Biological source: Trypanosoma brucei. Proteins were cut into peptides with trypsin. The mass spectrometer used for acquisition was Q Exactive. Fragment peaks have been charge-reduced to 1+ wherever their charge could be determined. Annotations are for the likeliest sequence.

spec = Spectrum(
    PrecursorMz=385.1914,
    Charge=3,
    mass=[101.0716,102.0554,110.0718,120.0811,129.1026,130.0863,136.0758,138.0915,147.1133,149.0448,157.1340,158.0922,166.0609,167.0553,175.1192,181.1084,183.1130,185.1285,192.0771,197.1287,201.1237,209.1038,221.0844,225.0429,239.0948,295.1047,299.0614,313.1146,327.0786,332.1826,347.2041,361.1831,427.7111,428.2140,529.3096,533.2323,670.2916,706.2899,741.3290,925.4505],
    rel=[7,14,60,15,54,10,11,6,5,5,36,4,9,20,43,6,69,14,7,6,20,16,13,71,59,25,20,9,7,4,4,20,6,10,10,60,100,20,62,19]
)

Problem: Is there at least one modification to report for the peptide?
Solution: Yes, it bears deamidation on N8.

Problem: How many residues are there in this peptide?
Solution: 11 residues.

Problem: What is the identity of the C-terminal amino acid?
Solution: Residue: arginine (R).

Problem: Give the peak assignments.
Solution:
y1	175.1192
y3	361.1831
y5	533.2323
y6	670.2916
y7	741.3290
y8(2+)	427.7111
y9	925.4505
y1-NH3	158.0922
a1	102.0554
a2	201.1237
internal-AI-CO	157.1340
internal-AH-CO	181.1084
internal-AI	185.1285
internal-AH	209.1038
H immonium	110.0718

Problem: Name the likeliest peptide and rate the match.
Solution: EVAIAHGN[Deamidated]GER 95%

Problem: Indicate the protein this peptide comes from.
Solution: Amidinotransferase (Tb04.2L9.440, Q581V1), residues 283 to 293.

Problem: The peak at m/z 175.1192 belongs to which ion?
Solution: At m/z 175.1192 the ion is y1, which denotes the last residue (R), charge 1+.

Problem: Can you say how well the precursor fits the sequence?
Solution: A theoretical m/z of 385.1914 puts the error at 0.0 ppm.

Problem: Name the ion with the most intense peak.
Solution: At m/z 670.2916 the ion is y6, which denotes the last 6 residues (HGNGER), charge 1+.